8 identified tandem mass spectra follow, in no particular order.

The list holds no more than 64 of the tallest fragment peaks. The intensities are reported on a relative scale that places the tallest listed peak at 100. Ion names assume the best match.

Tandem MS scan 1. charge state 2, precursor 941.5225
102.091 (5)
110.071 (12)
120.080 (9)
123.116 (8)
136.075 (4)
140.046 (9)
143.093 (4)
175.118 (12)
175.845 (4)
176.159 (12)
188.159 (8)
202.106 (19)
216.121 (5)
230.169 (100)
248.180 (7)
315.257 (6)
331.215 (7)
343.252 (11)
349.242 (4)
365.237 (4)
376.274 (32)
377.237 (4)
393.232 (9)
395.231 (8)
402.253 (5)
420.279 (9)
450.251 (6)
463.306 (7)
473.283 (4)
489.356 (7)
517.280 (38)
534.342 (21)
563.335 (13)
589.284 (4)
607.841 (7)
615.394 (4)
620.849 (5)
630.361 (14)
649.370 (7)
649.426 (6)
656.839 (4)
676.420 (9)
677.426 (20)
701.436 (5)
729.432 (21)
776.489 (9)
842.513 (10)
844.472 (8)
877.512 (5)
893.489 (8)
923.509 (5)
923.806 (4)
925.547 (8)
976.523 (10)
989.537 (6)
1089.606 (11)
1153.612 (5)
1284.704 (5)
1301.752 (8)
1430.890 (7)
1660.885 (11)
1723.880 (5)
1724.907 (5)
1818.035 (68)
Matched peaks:
- 230.169: tag ion
- 331.215: b1+
- 376.274: y1+
- 402.253: b2+
- 463.306: y2+
- 517.280: b3+
- 534.342: y3+
- 630.361: b4+
- 649.370: y4+
- 701.436: a5+
- 729.432: b5+
- 842.513: b6+
- 893.489: y6+
- 925.547: b7-CH4SO+
- 976.523: y7-CH4SO+
- 1089.606: y8-CH4SO+
- 1153.612: y8+
- 1284.704: b10-CH4SO+
Peptide call: [+229.1629]-TADLVLM[+15.9949]MLDASK[+229.1629]
Certainty: high
Competing matches: none found
Mods: a TMT 6/10/11-plex tag on the N-terminus, oxidation on M7 and a TMT 6/10/11-plex tag on K13; Precursor mass error: -2.8 ppm; Precursor neutral mass: 1881.030 Da

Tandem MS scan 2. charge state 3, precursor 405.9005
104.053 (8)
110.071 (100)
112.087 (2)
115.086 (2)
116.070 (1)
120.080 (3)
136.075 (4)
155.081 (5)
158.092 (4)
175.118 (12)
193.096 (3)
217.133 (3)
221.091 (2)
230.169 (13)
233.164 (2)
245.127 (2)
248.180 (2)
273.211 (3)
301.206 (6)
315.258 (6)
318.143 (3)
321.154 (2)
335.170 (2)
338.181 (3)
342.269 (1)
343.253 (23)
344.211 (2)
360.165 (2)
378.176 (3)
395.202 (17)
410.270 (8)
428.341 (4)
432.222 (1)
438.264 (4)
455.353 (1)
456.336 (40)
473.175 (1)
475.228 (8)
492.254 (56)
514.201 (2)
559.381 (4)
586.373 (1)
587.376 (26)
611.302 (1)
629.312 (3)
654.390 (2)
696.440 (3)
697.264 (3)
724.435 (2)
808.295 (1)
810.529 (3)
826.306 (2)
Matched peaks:
- 104.053: immonium M
- 110.071: immonium H
- 112.087: immonium R-NH3
- 136.075: immonium Y
- 155.081: int PG
- 158.092: y1-NH3+
- 175.118: y1+
- 193.096: int GY-CO
- 221.091: int GY
- 230.169: tag ion
- 315.258: a1+
- 318.143: int PGY
- 321.154: y2-NH3+
- 338.181: y2+
- 343.253: b1+
- 378.176: y3-NH3+
- 395.202: y3+
- 428.341: a2+
- 456.336: b2+
- 475.228: y4-NH3+
- 492.254: y4+
- 559.381: a3+
- 587.376: b3+
- 629.312: y5+
- 696.440: a4+
- 724.435: b4+
Peptide call: [+229.1629]-IIMHPGYR
Certainty: high
Competing matches: none found
Mods: a TMT 6/10/11-plex tag on the N-terminus; Precursor mass error: -0.0 ppm; Precursor neutral mass: 1214.680 Da

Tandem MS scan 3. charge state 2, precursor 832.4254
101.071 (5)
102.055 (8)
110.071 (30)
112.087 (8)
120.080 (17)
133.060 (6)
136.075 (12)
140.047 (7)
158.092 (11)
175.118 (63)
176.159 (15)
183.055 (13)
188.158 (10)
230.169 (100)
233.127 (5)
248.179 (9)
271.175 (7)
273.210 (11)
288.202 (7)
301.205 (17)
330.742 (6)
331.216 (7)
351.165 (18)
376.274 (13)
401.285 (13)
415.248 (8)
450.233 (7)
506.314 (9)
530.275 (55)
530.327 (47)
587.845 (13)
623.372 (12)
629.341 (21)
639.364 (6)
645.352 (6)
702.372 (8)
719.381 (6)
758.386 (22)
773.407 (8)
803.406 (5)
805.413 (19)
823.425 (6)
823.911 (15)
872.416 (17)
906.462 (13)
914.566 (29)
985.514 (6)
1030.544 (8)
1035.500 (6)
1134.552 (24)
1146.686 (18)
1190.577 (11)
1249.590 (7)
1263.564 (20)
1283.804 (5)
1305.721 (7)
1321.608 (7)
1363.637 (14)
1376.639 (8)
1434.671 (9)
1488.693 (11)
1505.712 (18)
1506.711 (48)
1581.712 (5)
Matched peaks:
- 102.055: immonium E
- 112.087: immonium R-NH3
- 120.080: immonium F
- 158.092: y1-NH3+
- 175.118: y1+
- 230.169: tag ion
- 271.175: y2-NH3+
- 273.210: a1+
- 288.202: y2+
- 301.205: b1+
- 401.285: y3+
- 415.248: b2+
- 530.275: b3+
- 530.327: y4+
- 629.341: b4+
- 645.352: y5+
- 758.386: b5+
- 823.425: precursor-H2O++
- 823.911: precursor-NH3++
- 906.462: y7+
- 1035.500: y8+
- 1249.590: y10+
- 1263.564: b9+
- 1363.637: y11+
- 1376.639: b10+
Peptide call: [+229.1629]-ANDVENFDELLR
Certainty: high
Competing matches: none found
Mods: a TMT 6/10/11-plex tag on the N-terminus; Precursor mass error: -3.2 ppm; Precursor neutral mass: 1662.836 Da

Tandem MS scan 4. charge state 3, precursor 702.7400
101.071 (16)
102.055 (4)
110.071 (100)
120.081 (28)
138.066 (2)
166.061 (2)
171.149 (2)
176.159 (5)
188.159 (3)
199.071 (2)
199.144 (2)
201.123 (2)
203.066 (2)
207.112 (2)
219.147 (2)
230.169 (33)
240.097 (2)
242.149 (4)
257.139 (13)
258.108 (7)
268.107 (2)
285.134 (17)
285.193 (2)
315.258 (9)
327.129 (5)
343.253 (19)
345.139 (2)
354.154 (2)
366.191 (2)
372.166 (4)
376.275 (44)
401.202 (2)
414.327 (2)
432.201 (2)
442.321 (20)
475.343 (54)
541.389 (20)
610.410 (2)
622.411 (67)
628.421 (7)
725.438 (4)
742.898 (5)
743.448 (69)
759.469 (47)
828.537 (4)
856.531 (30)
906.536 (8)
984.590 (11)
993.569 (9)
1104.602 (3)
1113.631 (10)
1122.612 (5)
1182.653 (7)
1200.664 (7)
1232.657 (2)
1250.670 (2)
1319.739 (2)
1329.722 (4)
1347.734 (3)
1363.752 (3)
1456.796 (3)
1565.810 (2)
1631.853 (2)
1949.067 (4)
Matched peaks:
- 101.071: immonium Q
- 102.055: immonium E
- 110.071: immonium H
- 120.081: immonium F
- 171.149: int VV-CO
- 199.144: int VV
- 203.066: int SD
- 230.169: tag ion
- 240.097: int QE-H2O
- 242.149: int IQ
- 257.139: int FH-CO
- 258.108: int QE
- 285.134: int FH
- 315.258: a1+
- 327.129: int QES-H2O
- 343.253: b1+
- 345.139: int QES
- 354.154: int SFH-H2O
- 372.166: int SFH
- 376.275: y1+
- 401.202: int VVSD
- 414.327: a2+
- 432.201: int FHF
- 442.321: b2+
- 475.343: y2+
- 541.389: b3+
- 610.410: b4-H2O+
- 622.411: y3+
- 628.421: b4+
- 725.438: b5-H2O+
- 742.898: b11++
- 743.448: b5+
- 759.469: y4+
- 828.537: a6+
- 856.531: b6+
- 906.536: y5+
- 984.590: b7+
- 993.569: y6+
- 1104.602: y7-H2O+
- 1113.631: b8+
- 1122.612: y7+
- 1182.653: b9-H2O+
- 1200.664: b9+
- 1232.657: y8-H2O+
- 1250.670: y8+
- 1319.739: a10+
- 1329.722: b10-H2O+
- 1347.734: b10+
- 1363.752: y9+
- 1565.810: y11+
- 1631.853: b12+
Peptide call: [+229.1629]-IVVSDIQESFHFVK[+229.1629]
Certainty: high
Competing matches: none found
Mods: a TMT 6/10/11-plex tag on the N-terminus and a TMT 6/10/11-plex tag on K14; Precursor mass error: +2.6 ppm; Precursor neutral mass: 2105.198 Da

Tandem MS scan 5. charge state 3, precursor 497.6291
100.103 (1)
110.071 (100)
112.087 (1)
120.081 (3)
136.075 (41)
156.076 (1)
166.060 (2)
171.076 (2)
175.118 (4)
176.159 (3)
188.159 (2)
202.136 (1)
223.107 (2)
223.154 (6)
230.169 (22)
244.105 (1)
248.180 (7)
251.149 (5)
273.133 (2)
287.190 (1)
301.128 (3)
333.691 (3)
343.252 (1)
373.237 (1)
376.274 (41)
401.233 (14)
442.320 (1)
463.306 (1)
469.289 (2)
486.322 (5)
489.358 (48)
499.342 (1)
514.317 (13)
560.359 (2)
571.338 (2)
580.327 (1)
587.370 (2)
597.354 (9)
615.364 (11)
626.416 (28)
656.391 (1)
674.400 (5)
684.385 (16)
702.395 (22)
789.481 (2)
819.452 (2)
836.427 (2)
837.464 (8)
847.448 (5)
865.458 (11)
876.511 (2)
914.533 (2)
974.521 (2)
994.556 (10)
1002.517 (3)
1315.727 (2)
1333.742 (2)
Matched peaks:
- 110.071: immonium H
- 136.075: immonium Y
- 223.154: int HL-CO
- 230.169: tag ion
- 251.149: int HL
- 273.133: int YH-CO
- 287.190: b1+
- 301.128: int YH
- 373.237: a2+
- 376.274: y1+
- 401.233: b2+
- 486.322: a3+
- 489.358: y2+
- 514.317: b3+
- 587.370: a4+
- 597.354: b4-H2O+
- 615.364: b4+
- 626.416: y3+
- 674.400: a5+
- 684.385: b5-H2O+
- 702.395: b5+
- 789.481: y4+
- 837.464: a6+
- 847.448: b6-H2O+
- 865.458: b6+
- 876.511: y5+
- 974.521: a7+
- 1002.517: b7+
Peptide call: [+229.1629]-GNLTSYHLK[+229.1629]
Certainty: high
Competing matches: none found
Mods: a TMT 6/10/11-plex tag on the N-terminus and a TMT 6/10/11-plex tag on K9; Precursor mass error: -0.3 ppm; Precursor neutral mass: 1489.865 Da

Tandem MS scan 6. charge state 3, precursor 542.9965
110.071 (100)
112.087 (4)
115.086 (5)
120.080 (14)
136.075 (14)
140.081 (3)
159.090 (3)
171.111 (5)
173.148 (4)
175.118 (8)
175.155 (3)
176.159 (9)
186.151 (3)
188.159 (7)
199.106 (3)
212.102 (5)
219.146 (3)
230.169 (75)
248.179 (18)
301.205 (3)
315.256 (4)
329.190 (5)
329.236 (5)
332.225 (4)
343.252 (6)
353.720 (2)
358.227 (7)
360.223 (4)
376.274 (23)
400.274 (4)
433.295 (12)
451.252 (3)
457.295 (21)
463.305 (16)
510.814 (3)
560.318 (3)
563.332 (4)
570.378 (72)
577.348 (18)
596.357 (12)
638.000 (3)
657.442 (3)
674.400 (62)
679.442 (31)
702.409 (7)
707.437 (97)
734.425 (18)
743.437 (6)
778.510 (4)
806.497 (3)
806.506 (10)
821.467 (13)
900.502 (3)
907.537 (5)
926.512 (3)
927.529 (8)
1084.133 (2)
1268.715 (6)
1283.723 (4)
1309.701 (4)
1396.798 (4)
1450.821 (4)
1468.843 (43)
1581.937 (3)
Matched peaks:
- 110.071: immonium H
- 120.080: immonium F
- 212.102: int PN
- 230.169: tag ion
- 329.190: y4-NH3++
- 358.227: b1+
- 376.274: y1+
- 457.295: b2+
- 463.305: y2+
- 560.318: y3-NH3+
- 570.378: b3+
- 577.348: y3+
- 674.400: y4+
- 679.442: a4+
- 707.437: b4+
- 778.510: a5+
- 806.506: b5+
- 821.467: y5+
Peptide call: [+229.1629]-QVLHVFPNSK[+229.1629]
Certainty: high
Competing matches: none found
Mods: a TMT 6/10/11-plex tag on the N-terminus and a TMT 6/10/11-plex tag on K10; Precursor mass error: +1.1 ppm; Precursor neutral mass: 1625.968 Da

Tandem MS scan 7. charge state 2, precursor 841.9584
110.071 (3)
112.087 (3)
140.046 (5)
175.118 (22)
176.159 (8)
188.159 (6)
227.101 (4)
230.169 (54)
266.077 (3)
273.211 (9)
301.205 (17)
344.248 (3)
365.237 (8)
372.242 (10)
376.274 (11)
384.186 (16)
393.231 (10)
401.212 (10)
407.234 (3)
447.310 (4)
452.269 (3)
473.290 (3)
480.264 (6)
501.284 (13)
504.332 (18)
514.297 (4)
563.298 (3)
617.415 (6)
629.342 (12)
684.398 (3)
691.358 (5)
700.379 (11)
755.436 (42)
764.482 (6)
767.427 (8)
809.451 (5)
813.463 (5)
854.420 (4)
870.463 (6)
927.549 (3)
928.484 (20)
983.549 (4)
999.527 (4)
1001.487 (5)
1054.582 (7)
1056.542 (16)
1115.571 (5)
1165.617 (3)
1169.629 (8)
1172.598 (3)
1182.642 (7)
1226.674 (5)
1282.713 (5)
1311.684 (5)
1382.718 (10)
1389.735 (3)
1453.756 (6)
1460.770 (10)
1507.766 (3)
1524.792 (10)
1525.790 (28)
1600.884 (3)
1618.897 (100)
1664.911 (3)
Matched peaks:
- 112.087: immonium R-NH3
- 175.118: y1+
- 227.101: int PE
- 230.169: tag ion
- 273.211: a1+
- 301.205: b1+
- 344.248: a2+
- 372.242: b2+
- 384.186: y3-NH3+
- 401.212: y3+
- 473.290: a3+
- 501.284: b3+
- 514.297: y4+
- 629.342: b4+
- 684.398: y6+
- 700.379: b5+
- 755.436: y7+
- 813.463: b6+
- 870.463: y8+
- 928.484: b7+
- 983.549: y9+
- 999.527: b8+
- 1054.582: y10+
- 1056.542: b9+
- 1165.617: y11-NH3+
- 1169.629: b10+
- 1182.642: y11+
- 1282.713: b11+
- 1311.684: y12+
- 1382.718: y13+
Peptide call: [+229.1629]-AAEQAIDAGILPER
Certainty: fairly high
Competing matches: none found
Mods: a TMT 6/10/11-plex tag on the N-terminus; Precursor mass error: -10.7 ppm; Precursor neutral mass: 1681.902 Da

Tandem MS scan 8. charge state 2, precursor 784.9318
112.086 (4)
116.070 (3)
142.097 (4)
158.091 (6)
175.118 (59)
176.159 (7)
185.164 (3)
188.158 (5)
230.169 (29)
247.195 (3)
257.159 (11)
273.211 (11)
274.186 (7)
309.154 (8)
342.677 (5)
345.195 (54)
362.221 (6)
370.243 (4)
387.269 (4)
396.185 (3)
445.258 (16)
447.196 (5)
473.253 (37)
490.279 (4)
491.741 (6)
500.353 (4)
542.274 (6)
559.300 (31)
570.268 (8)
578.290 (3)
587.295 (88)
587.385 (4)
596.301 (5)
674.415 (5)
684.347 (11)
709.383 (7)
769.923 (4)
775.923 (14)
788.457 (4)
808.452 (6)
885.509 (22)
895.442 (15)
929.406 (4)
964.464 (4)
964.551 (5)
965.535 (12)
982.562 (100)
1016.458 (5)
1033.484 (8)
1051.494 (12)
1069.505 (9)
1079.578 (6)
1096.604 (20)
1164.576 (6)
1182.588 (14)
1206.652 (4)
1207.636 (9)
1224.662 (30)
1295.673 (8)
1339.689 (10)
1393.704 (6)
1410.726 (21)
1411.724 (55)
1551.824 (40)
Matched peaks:
- 112.086: immonium R-NH3
- 158.091: y1-NH3+
- 175.118: y1+
- 230.169: tag ion
- 257.159: y2-NH3+
- 274.186: y2+
- 309.154: int NPP
- 345.195: b1+
- 370.243: y3-NH3+
- 387.269: y3+
- 396.185: int PPNS
- 445.258: a2+
- 473.253: b2+
- 500.353: y4+
- 559.300: a3+
- 570.268: b3-NH3+
- 587.295: b3+
- 587.385: y5+
- 596.301: int PPNSSL
- 674.415: y6+
- 684.347: b4+
- 775.923: precursor-H2O++
- 788.457: y7+
- 885.509: y8+
- 895.442: b6+
- 964.464: b7-H2O+
- 964.551: y9-H2O+
- 965.535: y9-NH3+
- 982.562: y9+
- 1051.494: b8-H2O+
- 1069.505: b8+
- 1079.578: y10-NH3+
- 1096.604: y10+
- 1164.576: b9-H2O+
- 1182.588: b9+
- 1206.652: y11-H2O+
- 1207.636: y11-NH3+
- 1224.662: y11+
- 1295.673: b10+
Peptide call: [+229.1629]-DQNPPNSSLIVR
Certainty: high
Competing matches: none found
Mods: a TMT 6/10/11-plex tag on the N-terminus; Precursor mass error: -2.0 ppm; Precursor neutral mass: 1567.849 Da

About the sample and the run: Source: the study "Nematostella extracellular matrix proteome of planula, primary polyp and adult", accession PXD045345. Species of origin: Nematostella vectensis. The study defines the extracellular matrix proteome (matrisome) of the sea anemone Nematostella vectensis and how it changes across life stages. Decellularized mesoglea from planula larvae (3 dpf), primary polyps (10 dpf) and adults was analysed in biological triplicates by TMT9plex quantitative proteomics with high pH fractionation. The digest was prepared with trypsin. MS used: Q Exactive.